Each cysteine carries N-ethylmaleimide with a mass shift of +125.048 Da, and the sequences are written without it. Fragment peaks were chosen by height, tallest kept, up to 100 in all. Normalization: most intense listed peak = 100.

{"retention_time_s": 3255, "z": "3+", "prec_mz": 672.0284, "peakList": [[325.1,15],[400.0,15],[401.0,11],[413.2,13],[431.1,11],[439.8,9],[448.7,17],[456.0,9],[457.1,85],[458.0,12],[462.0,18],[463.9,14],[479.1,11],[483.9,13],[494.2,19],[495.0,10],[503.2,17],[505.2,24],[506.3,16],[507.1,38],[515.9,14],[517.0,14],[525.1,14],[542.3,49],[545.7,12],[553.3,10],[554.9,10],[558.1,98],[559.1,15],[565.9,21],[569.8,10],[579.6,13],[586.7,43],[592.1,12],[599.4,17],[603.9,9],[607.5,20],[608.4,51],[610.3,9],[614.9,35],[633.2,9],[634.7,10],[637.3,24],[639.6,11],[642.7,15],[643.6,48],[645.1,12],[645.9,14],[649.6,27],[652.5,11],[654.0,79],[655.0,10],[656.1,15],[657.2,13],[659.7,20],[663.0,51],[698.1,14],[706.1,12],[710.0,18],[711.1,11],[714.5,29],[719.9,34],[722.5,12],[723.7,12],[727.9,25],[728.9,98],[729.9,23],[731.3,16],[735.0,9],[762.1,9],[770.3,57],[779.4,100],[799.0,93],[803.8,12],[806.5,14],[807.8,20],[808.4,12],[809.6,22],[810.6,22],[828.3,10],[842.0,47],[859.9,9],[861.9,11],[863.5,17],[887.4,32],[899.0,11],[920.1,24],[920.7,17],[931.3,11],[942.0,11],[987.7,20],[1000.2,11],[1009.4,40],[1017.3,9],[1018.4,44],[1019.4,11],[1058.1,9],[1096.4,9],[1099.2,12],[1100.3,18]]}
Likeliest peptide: RLIEASEPIYNGITGPQR
Probability correct: 99%
Matched intensity: 32% | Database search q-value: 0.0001 | Precursor neutral mass: 2013.063 Da
Fragment annotation: 400.0 [y3+], 457.1 [y4+], 458.0 [y4+ isotope], 503.2 [y9++], 505.2 [b9++], 558.1 [y5+], 559.1 [y5+ isotope], 586.7 [b10++], 608.4 [y11++], 643.6 [b11++], 719.9 [b13-H2O++], 728.9 [b13++], 779.4 [b14++], 842.0 [y8+], 1009.4 [b9+]

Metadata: Proteins were digested with trypsin. Acquired on Orbitrap Fusion Lumos with CID. Expect fragment mass errors of up to 0.5 m/z.